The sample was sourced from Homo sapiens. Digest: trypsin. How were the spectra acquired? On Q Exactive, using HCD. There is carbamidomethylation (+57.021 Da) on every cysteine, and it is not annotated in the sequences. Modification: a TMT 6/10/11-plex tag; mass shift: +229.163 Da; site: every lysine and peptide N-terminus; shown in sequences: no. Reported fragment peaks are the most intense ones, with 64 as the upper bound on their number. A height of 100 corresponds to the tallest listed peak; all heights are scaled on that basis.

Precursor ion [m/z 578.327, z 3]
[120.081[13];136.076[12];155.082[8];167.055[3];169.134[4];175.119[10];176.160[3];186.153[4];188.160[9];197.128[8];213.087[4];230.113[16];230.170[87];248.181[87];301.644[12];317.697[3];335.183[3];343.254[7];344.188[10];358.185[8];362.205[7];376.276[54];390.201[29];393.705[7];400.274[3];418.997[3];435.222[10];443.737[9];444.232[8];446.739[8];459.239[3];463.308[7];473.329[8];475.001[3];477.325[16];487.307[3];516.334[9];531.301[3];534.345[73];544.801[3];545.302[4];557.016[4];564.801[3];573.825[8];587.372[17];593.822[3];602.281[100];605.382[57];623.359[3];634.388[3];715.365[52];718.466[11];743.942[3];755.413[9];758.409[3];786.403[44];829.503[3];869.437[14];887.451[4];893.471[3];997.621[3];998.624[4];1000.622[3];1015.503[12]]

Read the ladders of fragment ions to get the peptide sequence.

Precursor m/z 578.327 at 3+ works out to 1731.959 Da neutral mass.

y ions: C-terminus first, starting mass water plus a proton (19.018):
y1 376.276: +357.258 = K(+229.16)
y2 477.325: +101.049 = T
y3 534.345: +57.020 = G
y4 605.382: +71.037 = A
y5 718.466: +113.084 = L/I
Intact peptide (MH+) less the final y ion: 1014.50 = a gap of unknown composition

The b series goes from the N-terminus, and its starting value is a proton (1.007):
b1 390.201: +389.194 = C(+57.02) with the terminal +229.16
b3 602.281: +212.080 = maybe D + P; order not shown
b4 715.365: +113.084 = L/I
b5 786.403: +71.038 = A
b6 887.451: +101.048 = T
b7 1015.503: +128.052 = Q

Sequence with mass gaps: C(212.080 Da)LATQLAGTK. L stands for leucine or isoleucine, which have the same mass.

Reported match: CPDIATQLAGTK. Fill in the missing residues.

The gap of 212.080 is PD, calculated 212.080.
Peptide mass: 1731.960 Da (calculated).

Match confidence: almost certain, 99%
Annotation: {"y1+": 376.276, "y2+": 477.325, "y3+": 534.345, "y4+": 605.382, "y5+": 718.466, "b1+": 390.201, "b3+": 602.281, "b4+": 715.365, "b5+": 786.403, "b6+": 887.451, "b7+": 1015.503, "y3-H2O+": 516.334, "y4-H2O+": 587.372, "y6-NH3+": 829.503, "b6-H2O+": 869.437, "a1+": 362.205, "a5+": 758.409, "int PD": 213.087, "int TQ": 230.113, "cleaved tag": 230.170}